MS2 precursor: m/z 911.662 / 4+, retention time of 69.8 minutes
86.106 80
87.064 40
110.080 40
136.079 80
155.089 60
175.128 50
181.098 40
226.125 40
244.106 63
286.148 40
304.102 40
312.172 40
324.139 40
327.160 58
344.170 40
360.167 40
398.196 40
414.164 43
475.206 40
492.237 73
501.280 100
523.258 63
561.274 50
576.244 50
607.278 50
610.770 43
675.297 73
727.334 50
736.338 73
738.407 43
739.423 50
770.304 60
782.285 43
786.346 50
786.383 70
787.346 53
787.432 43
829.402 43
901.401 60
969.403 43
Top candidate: QAYEEALHSHAYAVMVESISANTEEIYDMWR
Assignment confidence: about even
Runners-up: none close
Precursor neutral mass: 3642.619 Da
Annotated peaks:
181.10,y2++
492.24,y3
607.28,y4
770.30,y5
901.40,y23+++
736.34,b13++
344.17,y2-NH3
475.21,y3-NH3
787.35,b7-H2O
610.77,b11-NH3++
727.33,b13-H2O++

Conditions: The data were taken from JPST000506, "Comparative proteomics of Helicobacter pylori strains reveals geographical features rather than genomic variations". Conditions of this sample: organism: Helicobacter pylori. Peptides were generated by digestion with trypsin.